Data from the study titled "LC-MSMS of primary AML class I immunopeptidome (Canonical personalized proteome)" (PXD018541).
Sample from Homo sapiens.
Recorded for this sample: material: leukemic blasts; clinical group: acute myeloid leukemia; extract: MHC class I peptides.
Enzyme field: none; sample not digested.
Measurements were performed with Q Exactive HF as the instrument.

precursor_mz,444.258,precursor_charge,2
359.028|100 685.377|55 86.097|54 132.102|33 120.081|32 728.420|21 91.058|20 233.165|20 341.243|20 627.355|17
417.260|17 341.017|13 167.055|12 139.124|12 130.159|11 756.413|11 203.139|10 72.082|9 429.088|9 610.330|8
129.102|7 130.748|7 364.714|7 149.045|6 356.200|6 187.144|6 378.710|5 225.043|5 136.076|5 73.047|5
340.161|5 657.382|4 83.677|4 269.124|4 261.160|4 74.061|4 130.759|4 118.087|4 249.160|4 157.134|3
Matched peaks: {"685.377": "b6", "86.097": "immonium L/I", "132.102": "y1", "120.081": "immonium F", "728.420": "a7", "233.165": "a2", "627.355": "y6", "417.260": "b3", "756.413": "b7", "203.139": "y2", "610.330": "y6-NH3", "378.710": "b7^2", "340.161": "internal PGNA", "657.382": "a6", "269.124": "internal PGN", "261.160": "b2"}
Likeliest peptide: FIRPGNAL
How sure: confident
Mods: none | Share of listed intensity explained: 51% | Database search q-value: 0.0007 | Observed mass: 886.501 Da